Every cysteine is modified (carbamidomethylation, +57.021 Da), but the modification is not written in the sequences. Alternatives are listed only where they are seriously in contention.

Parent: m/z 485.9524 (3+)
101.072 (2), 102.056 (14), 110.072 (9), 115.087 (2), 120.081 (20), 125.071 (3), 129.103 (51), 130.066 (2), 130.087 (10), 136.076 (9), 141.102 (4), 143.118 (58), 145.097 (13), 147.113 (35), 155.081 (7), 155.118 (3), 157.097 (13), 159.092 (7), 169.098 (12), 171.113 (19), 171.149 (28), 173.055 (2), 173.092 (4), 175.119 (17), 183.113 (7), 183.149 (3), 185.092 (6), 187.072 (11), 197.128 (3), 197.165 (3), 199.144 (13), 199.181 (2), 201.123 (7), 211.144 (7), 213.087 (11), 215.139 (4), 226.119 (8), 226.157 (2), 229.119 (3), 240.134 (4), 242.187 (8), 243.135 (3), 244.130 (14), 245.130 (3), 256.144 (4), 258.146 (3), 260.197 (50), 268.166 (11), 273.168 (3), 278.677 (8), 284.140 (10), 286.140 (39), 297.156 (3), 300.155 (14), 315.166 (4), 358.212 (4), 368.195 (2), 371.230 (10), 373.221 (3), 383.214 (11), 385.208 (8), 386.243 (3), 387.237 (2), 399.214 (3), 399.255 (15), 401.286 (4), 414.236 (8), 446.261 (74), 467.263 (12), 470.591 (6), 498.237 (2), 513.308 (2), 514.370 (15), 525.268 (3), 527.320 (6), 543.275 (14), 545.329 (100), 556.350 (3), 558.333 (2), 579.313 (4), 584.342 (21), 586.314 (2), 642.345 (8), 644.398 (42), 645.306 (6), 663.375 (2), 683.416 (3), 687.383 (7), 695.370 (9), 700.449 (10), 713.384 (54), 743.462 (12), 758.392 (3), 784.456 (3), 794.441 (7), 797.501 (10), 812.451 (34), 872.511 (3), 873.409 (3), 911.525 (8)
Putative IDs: {"GIDKAVEVVVGELK": "99%"}
PTMs: none
Molecular formula: C65H114N16O21
Monoisotopic mass: 1454.8344 Da
Mass error: +0.6 ppm
Share of listed intensity explained: 70%
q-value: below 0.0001
Protein match: Chaperonin GroEL 1 (groEL1, Q1D3Y5)
Protein positions: 119-132
Observed mass: 1454.835 Da
Interpreted peaks:
147.113 → y1
260.197 → y2
446.261 → y4
545.329 → y5
273.168 → y5^2
644.398 → y6
743.462 → y7
872.511 → y8
171.113 → b2
286.140 → b3
414.236 → b4
584.342 → b6
713.384 → b7
812.451 → b8
911.525 → b9
129.103 → y1-18
130.087 → y1-17
242.187 → y2-18
371.230 → y3-18
527.320 → y5-18
467.263 → b5-18
695.370 → b7-18
794.441 → b8-18
143.118 → a2
258.146 → a3
386.243 → a4
556.350 → a6
784.456 → a8
157.097 → internal VG
171.149 → internal VV-28
187.072 → internal GE
199.144 → internal VV
201.123 → internal ID-28
215.139 → internal EL-28
229.119 → internal ID
243.135 → internal EL
244.130 → internal DK
300.155 → internal AVE
315.166 → internal DKA
385.208 → internal VVGE
102.056 → Imm-E

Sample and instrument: Species sampled: Myxococcus xanthus DK 1622. Proteins were cut into peptides with trypsin. Spectrometer: Q Exactive.